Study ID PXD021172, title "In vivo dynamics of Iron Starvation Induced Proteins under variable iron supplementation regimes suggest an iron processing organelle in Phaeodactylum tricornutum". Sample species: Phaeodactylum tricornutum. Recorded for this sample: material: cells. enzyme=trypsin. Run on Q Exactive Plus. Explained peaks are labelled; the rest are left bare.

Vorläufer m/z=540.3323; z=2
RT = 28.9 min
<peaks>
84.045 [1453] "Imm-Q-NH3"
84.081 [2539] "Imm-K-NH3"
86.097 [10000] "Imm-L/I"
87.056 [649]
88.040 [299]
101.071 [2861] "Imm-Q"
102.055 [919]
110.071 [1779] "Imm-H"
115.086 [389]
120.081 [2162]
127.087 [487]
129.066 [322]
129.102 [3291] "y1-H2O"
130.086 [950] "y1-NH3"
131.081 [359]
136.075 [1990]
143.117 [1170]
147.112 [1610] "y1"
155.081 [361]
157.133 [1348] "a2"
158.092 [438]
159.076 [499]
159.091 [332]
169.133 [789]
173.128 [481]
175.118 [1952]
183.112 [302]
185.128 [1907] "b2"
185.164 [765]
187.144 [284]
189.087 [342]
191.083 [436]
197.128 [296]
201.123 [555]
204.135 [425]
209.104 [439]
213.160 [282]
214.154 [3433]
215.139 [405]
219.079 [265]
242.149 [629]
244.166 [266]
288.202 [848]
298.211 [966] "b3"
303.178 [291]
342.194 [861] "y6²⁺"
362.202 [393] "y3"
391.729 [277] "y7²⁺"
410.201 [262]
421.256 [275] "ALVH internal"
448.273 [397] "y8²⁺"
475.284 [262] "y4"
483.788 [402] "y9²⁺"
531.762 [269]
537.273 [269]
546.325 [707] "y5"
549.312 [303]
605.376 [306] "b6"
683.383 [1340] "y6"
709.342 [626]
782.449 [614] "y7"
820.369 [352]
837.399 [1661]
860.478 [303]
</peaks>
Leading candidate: LALVHALSQK
Posterior probability: 0.99
Close rivals: none
Mods: none | Elemental formula: C49H86N14O13 | Error: +0.2 ppm | Share of listed intensity explained: 55% | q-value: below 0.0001 | Source protein: Large ribosomal subunit protein uL4m (PTTT1_LOCUS29714, A0A8J9SYT8) | Observed mass: 1078.650 Da | Order taken from the database: S8-Q9